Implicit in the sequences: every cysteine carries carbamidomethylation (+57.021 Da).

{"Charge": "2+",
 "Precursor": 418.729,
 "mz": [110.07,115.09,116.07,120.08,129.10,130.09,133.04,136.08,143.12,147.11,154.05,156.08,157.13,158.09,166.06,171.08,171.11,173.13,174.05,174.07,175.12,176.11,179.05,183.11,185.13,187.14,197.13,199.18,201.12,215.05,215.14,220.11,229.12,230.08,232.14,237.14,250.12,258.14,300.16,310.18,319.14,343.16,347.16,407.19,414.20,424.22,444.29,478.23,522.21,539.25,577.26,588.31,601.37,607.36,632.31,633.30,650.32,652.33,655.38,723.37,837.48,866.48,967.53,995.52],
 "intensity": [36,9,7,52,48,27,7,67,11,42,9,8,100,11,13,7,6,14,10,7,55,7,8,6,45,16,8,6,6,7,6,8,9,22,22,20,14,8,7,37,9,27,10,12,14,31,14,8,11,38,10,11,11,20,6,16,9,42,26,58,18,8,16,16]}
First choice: IAIDNYK
Assignment confidence: near certain, 99%
Formula: C38H61N9O12; Explained intensity: 51%; Cleavages seen: 6 of 6; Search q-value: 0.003; Protein: MICOS complex subunit MIC60 (LOC118270324, A0A9R0D698); Position in protein: 217-223; Precursor neutral mass: 835.443 Da; Residues the ladder does not order: none
Identified fragments: a2 = 157.13, Imm-Y = 136.08, y6 = 723.37, y1-18 = 129.10, b2 = 185.13, y1 = 147.11, y5 = 652.33, y4 = 539.25, y2 = 310.18, y3 = 424.22, int. IDN = 343.16, y1-17 = 130.09, int. DN = 230.08, int. AIDN = 414.20, y3-17 = 407.19, int. ID = 229.12, int. AID = 300.16, int. ID-28 = 201.12

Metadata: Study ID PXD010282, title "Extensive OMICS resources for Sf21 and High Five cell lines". Species listed for the study: Spodoptera frugiperda and Trichoplusia ni. Protease: trypsin. Multiply charged fragments may be listed at their singly charged m/z, since the data were charge-deconvoluted.